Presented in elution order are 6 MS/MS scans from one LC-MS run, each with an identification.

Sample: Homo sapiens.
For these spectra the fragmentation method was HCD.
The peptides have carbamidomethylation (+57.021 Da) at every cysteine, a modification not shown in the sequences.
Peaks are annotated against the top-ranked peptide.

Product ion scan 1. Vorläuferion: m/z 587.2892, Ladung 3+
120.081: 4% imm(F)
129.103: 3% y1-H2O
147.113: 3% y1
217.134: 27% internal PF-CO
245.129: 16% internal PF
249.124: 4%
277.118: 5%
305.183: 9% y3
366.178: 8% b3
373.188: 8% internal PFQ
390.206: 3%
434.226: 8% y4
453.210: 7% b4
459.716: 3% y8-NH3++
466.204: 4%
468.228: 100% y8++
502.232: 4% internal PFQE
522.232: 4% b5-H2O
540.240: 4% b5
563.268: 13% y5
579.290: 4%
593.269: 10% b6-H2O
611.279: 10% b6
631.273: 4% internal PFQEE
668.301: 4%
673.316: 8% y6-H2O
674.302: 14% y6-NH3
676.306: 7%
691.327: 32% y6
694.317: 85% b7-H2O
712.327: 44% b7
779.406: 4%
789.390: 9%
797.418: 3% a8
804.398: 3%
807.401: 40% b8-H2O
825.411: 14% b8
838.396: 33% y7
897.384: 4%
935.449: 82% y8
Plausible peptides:
#1 DLHSSATIPFQEEGTK - 0.99

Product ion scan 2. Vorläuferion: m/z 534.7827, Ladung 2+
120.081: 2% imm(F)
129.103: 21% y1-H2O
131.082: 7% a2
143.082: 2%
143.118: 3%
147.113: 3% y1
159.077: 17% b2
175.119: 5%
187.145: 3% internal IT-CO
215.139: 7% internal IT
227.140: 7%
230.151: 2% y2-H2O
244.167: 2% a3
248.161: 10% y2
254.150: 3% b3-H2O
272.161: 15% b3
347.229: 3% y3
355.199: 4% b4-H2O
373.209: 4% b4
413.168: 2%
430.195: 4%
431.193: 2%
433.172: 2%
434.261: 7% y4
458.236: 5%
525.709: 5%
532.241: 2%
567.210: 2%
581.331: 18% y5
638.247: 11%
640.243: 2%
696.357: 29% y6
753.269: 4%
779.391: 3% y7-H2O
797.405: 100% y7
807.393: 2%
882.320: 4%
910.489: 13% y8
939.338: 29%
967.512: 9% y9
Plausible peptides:
#1 TGITDFSVTK - 0.99

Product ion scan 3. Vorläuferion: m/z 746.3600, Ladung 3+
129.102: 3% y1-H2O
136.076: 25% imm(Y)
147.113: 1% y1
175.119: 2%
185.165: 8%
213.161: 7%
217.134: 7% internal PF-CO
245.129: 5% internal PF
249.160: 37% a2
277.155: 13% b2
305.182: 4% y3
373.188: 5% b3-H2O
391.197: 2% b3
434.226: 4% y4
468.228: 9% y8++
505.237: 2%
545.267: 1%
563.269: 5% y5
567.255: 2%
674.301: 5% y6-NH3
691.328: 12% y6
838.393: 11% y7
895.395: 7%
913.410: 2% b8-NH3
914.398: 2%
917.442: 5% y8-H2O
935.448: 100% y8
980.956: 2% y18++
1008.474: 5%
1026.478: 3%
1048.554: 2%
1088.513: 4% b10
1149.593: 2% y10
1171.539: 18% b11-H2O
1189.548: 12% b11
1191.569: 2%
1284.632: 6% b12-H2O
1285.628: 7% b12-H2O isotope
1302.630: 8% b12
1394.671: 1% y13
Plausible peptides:
#1 YINSDLHSSATIPFQEEGTK - 0.99

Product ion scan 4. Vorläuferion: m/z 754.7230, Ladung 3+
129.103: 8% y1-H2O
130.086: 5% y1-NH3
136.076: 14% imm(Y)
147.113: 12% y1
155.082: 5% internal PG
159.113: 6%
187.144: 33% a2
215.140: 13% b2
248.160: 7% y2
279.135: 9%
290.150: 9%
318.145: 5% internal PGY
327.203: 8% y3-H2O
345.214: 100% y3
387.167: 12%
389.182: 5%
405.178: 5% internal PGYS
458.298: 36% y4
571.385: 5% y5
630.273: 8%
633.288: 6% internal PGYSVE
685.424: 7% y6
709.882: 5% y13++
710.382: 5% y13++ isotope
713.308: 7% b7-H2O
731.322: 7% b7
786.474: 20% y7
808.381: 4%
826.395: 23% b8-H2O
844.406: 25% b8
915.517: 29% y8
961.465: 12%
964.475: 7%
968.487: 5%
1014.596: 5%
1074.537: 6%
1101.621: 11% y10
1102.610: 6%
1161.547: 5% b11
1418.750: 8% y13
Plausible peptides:
#1 TIADSDQLPGYSVETNILPTK - 0.99

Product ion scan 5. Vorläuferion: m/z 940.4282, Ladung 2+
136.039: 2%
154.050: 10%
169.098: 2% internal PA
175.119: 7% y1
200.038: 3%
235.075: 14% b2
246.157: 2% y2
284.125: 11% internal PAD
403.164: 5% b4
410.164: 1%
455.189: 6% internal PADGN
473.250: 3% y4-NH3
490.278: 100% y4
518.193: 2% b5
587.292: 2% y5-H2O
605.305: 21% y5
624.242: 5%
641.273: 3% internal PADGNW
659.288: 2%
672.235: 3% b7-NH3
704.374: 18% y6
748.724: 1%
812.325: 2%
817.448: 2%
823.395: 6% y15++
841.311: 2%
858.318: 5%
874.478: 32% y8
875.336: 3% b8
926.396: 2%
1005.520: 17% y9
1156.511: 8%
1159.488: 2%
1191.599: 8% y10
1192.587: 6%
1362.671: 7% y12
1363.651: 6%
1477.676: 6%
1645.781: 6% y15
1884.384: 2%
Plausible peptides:
#1 SM[+15.9949]PADGNWMGIVDPFAR - 0.99

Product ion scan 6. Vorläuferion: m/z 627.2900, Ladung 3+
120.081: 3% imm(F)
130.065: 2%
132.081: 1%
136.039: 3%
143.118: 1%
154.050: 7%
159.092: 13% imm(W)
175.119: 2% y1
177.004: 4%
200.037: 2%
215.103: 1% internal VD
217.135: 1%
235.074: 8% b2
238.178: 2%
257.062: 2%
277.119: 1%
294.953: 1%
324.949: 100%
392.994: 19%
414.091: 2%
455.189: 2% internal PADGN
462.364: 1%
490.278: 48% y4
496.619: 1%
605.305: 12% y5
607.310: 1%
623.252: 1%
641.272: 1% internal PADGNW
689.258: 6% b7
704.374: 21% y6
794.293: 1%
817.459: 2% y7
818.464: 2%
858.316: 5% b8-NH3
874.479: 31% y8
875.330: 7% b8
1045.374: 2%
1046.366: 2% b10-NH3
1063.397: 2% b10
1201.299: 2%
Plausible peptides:
#1 SM[+15.9949]PADGNWMGIVDPFAR - 0.99